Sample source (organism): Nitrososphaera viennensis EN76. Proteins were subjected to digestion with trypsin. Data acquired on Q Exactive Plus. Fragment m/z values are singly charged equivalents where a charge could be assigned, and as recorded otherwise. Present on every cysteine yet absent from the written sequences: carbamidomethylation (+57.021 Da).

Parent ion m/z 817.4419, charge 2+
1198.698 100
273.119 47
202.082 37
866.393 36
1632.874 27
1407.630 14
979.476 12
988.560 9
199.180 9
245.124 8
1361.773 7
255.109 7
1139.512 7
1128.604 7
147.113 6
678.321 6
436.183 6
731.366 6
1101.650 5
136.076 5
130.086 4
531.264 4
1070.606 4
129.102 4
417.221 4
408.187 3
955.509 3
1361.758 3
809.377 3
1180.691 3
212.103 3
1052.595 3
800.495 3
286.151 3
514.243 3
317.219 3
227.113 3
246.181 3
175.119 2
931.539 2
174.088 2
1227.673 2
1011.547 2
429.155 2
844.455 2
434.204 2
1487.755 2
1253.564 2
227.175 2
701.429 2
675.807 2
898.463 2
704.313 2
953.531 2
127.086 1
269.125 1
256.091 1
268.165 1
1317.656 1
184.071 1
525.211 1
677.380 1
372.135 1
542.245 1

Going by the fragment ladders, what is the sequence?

Neutral precursor mass: 1632.869 Da, from m/z 817.4419 at charge 2+.

y ladder from the C-terminus, baseline water + proton = 19.018:
y1 147.113: +128.095 = K
y2 246.181: +99.068 = V
y3 317.219: +71.038 = A
y ion 701.429: +384.210 = an unresolved gap
y ion 800.495: +99.066 = V
y ion 931.539: +131.044 = M
y ion 988.560: +57.021 = G
y ion 1101.650: +113.090 = L/I
y ion 1198.698: +97.048 = P
y ion 1361.758: +163.060 = Y
The whole peptide (MH+) lies 272.12 above the last y ion, matching an unresolved gap

b-ion series, N-terminus onward, starting at 1.007 (a proton):
b2 202.082: +201.075 = a gap, perhaps N + S
b3 273.119: +71.037 = A
b4 436.183: +163.064 = Y
b ion 1317.656: +881.473 = an unresolved gap
b ion 1487.755: +170.099 = a gap, perhaps A + V, or G + L/I
(MH+ - H2O) less the final b ion: 128.11 = K

Reading, N- to C-terminus: [201.075 Da]AYPLGMV[384.210 Da]AVK (unresolved stretches are given as masses). Read L as L or I.

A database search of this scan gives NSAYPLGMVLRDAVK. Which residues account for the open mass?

NS weighs 201.075, for the gap of 201.075.
LRD weighs 384.212, for the gap of 384.210.
Whole peptide: calculated 1632.866 Da, measured 1632.869.

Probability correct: 0.99
What each peak is: 129.10 y1-H2O | 130.09 y1-NH3 | 136.08 Imm-Y | 147.11 y1 | 174.09 a2 | 184.07 b2-H2O | 202.08 b2 | 245.12 a3 | 246.18 y2 | 255.11 b3-H2O | 256.09 b3-NH3 | 268.17 int(PLG) | 273.12 b3 | 317.22 y3 | 408.19 a4 | 436.18 b4 | 701.43 y6 | 800.50 y7 | 931.54 y8 | 988.56 y9 | 1101.65 y10 | 1180.69 y11-H2O | 1198.70 y11 | 1317.66 b12 | 1361.76 y12 | 1487.76 b14